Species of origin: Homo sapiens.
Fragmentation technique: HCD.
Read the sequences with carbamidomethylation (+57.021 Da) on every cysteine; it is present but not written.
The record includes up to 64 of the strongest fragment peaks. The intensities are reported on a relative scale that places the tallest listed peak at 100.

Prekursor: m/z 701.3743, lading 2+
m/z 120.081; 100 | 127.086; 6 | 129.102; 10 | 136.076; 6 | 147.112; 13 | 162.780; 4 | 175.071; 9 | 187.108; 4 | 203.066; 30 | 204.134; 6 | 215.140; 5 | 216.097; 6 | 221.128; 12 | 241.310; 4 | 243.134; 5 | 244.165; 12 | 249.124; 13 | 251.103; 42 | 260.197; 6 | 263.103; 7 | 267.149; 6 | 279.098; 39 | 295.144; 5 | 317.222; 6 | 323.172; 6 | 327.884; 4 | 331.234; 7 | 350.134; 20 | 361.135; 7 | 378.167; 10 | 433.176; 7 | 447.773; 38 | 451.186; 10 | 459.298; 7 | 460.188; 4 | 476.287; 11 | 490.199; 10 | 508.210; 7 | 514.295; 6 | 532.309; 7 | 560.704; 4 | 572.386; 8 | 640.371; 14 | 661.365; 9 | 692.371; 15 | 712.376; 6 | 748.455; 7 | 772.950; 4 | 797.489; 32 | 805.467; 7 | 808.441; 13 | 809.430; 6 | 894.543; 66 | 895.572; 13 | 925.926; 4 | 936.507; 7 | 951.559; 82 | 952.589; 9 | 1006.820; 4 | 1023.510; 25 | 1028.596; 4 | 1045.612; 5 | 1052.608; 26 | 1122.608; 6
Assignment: SDFTGPPQLQALK
Certainty: confident, 99%
Mods: none
Formula: C63H100N16O20
Explained intensity: 62%
Bond coverage: 10 of 12
Neutral mass: 1400.734 Da
Residues whose order the peaks leave open: S1-D2, P7-Q8
Explained peaks:
m/z 120.081; 100 Imm-F | 127.086; 6 ? | 129.102; 10 y(1)-18 | 136.076; 6 ? | 147.112; 13 y(1) | 162.780; 4 ? | 175.071; 9 a(2) | 187.108; 4 ? | 203.066; 30 b(2) | 204.134; 6 ? | 215.140; 5 ? | 216.097; 6 ? | 221.128; 12 int. FT-28 | 241.310; 4 ? | 243.134; 5 ? | 244.165; 12 ? | 249.124; 13 int. FT | 251.103; 42 ? | 260.197; 6 y(2) | 263.103; 7 int. DF | 267.149; 6 ? | 279.098; 39 ? | 295.144; 5 ? | 317.222; 6 ? | 323.172; 6 int. PPQ | 327.884; 4 ? | 331.234; 7 y(3) | 350.134; 20 b(3) | 361.135; 7 ? | 378.167; 10 ? | 433.176; 7 b(4)-18 | 447.773; 38 y(8)^2 | 451.186; 10 b(4) | 459.298; 7 y(4) | 460.188; 4 ? | 476.287; 11 y(9)^2 | 490.199; 10 b(5)-18 | 508.210; 7 b(5) | 514.295; 6 ? | 532.309; 7 ? | 560.704; 4 ? | 572.386; 8 y(5) | 640.371; 14 ? | 661.365; 9 ? | 692.371; 15 precursor-18^2 | 712.376; 6 ? | 748.455; 7 ? | 772.950; 4 ? | 797.489; 32 y(7) | 805.467; 7 ? | 808.441; 13 ? | 809.430; 6 ? | 894.543; 66 y(8) | 895.572; 13 ? | 925.926; 4 ? | 936.507; 7 ? | 951.559; 82 y(9) | 952.589; 9 ? | 1006.820; 4 ? | 1023.510; 25 ? | 1028.596; 4 ? | 1045.612; 5 ? | 1052.608; 26 y(10) | 1122.608; 6 ?